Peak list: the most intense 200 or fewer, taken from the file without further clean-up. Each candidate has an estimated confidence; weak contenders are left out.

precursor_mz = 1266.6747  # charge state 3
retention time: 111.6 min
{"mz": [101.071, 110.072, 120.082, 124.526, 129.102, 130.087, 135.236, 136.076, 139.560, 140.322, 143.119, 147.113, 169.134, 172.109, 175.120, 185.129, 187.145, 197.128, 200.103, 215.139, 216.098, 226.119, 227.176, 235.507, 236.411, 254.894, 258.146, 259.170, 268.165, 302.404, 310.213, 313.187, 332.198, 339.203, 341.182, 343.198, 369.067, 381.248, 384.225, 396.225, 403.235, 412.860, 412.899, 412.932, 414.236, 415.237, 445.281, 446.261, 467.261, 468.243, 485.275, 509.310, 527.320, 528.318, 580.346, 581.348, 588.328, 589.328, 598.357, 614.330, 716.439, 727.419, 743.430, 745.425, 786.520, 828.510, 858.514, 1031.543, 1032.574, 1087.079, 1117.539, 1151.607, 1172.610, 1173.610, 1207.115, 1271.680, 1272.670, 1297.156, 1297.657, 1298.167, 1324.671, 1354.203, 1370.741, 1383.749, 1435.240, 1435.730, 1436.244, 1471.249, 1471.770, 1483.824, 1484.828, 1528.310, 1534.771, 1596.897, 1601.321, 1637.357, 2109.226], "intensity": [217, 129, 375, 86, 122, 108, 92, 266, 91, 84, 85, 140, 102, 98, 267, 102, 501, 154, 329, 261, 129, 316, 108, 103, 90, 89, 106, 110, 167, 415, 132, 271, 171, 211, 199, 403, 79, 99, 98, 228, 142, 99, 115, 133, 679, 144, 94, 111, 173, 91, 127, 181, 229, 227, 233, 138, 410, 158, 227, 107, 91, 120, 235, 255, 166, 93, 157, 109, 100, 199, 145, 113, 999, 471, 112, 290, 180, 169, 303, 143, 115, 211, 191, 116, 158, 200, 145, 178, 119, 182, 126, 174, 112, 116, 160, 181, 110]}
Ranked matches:
1. TIQAIAFLAYLYQEGNNGPHLIVVPASTIDNWLR (99%)
Mods: none | Elemental formula: C176H269N45O49 | Monoisotopic mass: 3796.9941 Da | Precursor mass error: +2.2 ppm | Explained intensity: 62% | Backbone bonds with an ion: 18 of 33 | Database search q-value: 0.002 | Protein's organism: Homo sapiens | Precursor neutral mass: 3797.002 Da | Stretches of unproven order: T1-I2, Y10-L11, Y12-Q13, G15-H20, P25-D30, N31-L33
What each peak is: 1172.610 is y10; 414.236 is b4; 187.145 is a2; 1173.610 is y10 iso1; 588.328 is y4; 343.198 is b3; 120.082 is Imm-F; 200.103 is int. QA; 1297.657 is y23^2+ iso1; 1271.680 is y11; 313.187 is int. IQA; 175.120 is y1; 136.076 is Imm-Y; 215.139 is b2; 745.425 is b7; 580.346 is b6-H2O; 527.320 is b5; 396.225 is b4-H2O; 598.357 is b6; 101.071 is Imm-Q; 1435.730 is y25^2+ iso1; 1087.079 is y20^2+; 1370.741 is y12; 1483.824 is y13; 509.310 is b5-H2O; 332.198 is int. IAF; 1297.156 is y23^2+; 268.165 is int. VPA; 1435.240 is y25^2+; 589.328 is y4 iso1; 858.514 is b8; 197.128 is b2-H2O; 1436.244 is y25^2+ iso2; 415.237 is b4 iso1; 1298.167 is y23^2+ iso2; 403.235 is int. AIAF; 581.348 is b6-H2O iso1; 110.072 is Imm-H; 1484.828 is y13 iso1; 727.419 is b7-H2O; 1596.897 is y14; 1151.607 is y21^2+; 1207.115 is y22-NH3^2+; 227.176 is int. LI; 185.129 is int. AI; 384.225 is int. QAIA; 172.109 is int. QA-CO; 445.281 is int. IAFL

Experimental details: Species sampled: Homo sapiens. Proteolysis: trypsin. The peptide ions were fragmented by HCD; the mass spectrometer was Q Exactive.